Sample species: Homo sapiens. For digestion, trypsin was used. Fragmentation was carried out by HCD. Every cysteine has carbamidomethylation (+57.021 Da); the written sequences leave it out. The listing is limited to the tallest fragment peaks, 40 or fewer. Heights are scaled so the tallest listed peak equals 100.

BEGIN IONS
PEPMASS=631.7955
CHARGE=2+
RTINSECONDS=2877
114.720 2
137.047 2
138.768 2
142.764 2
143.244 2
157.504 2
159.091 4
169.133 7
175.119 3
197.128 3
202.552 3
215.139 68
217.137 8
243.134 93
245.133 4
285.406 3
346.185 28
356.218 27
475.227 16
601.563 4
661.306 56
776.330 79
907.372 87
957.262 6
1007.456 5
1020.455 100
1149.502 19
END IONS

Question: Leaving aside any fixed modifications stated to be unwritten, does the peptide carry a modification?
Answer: None.

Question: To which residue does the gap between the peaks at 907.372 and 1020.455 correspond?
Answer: Gap 113.083: leucine or isoleucine (L/I), residue mass 113.084.

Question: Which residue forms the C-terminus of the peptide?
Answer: R, that is, arginine.

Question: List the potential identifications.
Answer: IELMDWEGNR - confident, 99%

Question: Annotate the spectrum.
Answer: 159.091 [immonium W] | 175.119 [y1+] | 215.139 [a2+] | 217.137 [LM-CO internal] | 243.134 [b2+] | 245.133 [LM internal] | 346.185 [y3+] | 356.218 [b3+] | 475.227 [y4+] | 661.306 [y5+] | 776.330 [y6+] | 907.372 [y7+] | 1020.455 [y8+] | 1149.502 [y9+]

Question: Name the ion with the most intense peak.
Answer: The signal at m/z 1020.455 corresponds to y8+, namely the last 8 residues (LMDWEGNR), charge 1+.

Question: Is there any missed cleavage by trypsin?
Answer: Missed sites: 0.

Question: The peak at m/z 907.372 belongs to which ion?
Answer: You are looking at y7+ at m/z 907.372, which corresponds to the last 7 residues (MDWEGNR), charge 1+.

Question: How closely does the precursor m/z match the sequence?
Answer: With a calculated m/z of 631.7953, the error comes to +0.3 ppm.